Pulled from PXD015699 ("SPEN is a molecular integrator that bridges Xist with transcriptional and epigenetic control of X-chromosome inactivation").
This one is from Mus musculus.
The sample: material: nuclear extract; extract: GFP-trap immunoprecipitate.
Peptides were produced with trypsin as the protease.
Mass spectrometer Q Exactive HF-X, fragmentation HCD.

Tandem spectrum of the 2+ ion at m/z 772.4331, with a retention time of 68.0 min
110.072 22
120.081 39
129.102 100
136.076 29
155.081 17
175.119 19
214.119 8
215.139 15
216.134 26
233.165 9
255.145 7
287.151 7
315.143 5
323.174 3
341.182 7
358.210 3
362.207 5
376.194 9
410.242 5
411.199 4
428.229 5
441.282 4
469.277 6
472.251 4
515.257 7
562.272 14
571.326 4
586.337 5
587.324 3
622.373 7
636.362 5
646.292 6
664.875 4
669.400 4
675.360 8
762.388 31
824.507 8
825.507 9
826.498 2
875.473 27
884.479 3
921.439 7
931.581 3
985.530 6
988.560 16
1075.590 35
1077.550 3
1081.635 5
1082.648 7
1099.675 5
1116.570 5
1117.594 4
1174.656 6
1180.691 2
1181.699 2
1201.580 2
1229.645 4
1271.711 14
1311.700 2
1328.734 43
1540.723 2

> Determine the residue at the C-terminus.
R = arginine.

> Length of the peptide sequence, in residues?
The peptide has 14 residues.

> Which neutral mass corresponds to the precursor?
M = (m/z − 1.00728) × 2 = 1542.852 Da.

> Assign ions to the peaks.
- y1 +R, 175.119
- y3 +SN, 376.194
- y4 +W, 562.272
- y5 +L, 675.360
- y6 +S, 762.388
- y7 +L, 875.473
- y8 +L, 988.560
- y9 +S, 1075.590
- y10 +V, 1174.656
- y11 +P, 1271.711
- y11^2, 636.362
- y12 +G, 1328.734
- y12^2, 664.875
- b2 +SK, 216.134
- b5 +GPV, 469.277
- b7 +SL, 669.400
- y12-NH3, 1311.700
- b3-H2O, 255.145
- a5, 441.282
- int(GP), 155.081
- int(GPVS), 341.182

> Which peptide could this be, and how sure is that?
{"SKGPVSLLSLWSNR": 0.99}

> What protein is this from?
Integrator complex subunit 13 (IntS13, Q8QZV7), residues 647 to 660.

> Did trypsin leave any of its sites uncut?
1 missed, following K2.